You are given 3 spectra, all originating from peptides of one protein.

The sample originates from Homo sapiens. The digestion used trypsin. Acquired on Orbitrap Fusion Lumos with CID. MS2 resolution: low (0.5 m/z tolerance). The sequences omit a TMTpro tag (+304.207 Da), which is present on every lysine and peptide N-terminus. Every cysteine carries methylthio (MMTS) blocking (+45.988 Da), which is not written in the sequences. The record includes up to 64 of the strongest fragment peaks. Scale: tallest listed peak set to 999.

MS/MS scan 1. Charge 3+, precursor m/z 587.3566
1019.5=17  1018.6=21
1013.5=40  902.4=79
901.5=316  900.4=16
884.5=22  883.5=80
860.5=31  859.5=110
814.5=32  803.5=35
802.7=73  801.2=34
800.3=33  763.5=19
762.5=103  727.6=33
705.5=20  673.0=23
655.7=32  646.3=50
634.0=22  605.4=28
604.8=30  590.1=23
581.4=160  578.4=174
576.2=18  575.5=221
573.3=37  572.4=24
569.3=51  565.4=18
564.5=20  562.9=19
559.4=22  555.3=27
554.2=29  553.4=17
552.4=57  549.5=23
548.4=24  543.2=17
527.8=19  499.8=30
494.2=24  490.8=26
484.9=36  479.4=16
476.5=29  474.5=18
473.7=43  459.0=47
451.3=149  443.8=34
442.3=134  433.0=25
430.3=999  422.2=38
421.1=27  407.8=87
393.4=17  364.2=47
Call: ITAHSSPPLTK
ID confidence: firm
Fragment assignments:
364.2  b4^2
407.8  b5^2
430.3  y5^2
442.3  b6-H2O^2 or y10-H2O^3
451.3  y1
499.8  b7^2
548.4  b8^2
552.4  y2
553.4  y2+i
572.4  b3-H2O
581.4  p-H2O^3
604.8  b9^2
762.5  y4
763.5  y4+i
814.5  b5
859.5  y5
860.5  y5+i
883.5  b6-H2O
884.5  b6-H2O+i
901.5  b6
902.4  b6+i

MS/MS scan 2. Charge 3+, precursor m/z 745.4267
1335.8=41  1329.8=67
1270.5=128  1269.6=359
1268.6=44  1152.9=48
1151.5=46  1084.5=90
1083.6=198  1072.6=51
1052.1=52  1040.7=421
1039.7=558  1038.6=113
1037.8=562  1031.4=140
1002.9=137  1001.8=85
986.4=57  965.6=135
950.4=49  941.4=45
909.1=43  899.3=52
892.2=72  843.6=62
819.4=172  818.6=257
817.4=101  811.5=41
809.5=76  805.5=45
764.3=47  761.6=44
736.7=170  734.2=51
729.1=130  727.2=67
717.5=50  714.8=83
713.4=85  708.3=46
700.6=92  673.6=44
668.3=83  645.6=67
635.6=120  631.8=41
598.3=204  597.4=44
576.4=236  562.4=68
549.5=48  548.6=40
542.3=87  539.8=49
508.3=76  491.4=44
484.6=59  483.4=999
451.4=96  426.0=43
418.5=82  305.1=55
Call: LKDWPSGEDFK
ID confidence: firm
Fragment assignments:
451.4  y1
483.4  b3^2
542.3  y7^2
576.4  b4^2
598.3  y2
635.6  y8^2
668.3  b6^2
713.4  y3
761.6  b8^2
899.3  y5
909.1  y10^2
965.6  b3
986.4  y6
1083.6  y7
1084.5  y7+i
1269.6  y8
1270.5  y8+i
1335.8  b6

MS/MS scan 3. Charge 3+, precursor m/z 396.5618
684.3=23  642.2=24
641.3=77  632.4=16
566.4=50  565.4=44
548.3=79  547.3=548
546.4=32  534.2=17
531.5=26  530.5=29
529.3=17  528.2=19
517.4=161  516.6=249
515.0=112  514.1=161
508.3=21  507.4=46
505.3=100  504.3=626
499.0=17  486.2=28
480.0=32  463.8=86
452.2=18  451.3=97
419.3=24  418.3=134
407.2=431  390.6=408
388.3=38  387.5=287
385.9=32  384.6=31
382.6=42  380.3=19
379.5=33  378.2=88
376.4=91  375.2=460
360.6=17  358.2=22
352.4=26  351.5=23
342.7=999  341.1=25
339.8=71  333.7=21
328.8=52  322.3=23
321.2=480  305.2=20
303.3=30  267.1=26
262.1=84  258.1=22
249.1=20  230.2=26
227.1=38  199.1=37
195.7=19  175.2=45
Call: IEHELSR
ID confidence: firm
Fragment assignments:
175.2  y1
262.1  y2
321.2  y5^2
342.7  b3^2
358.2  y3-NH3
375.2  y3
376.4  y3+i
385.9  y6^2
390.6  p-H2O^3
407.2  b4^2
418.3  b1
419.3  b1+i
463.8  b5^2
504.3  y4
505.3  y4+i
507.4  b6^2
547.3  b2
548.3  b2+i
641.3  y5
642.2  y5+i
684.3  b3

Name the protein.
Probable JmjC domain-containing histone demethylation protein 2C (JMJD1C, Q15652).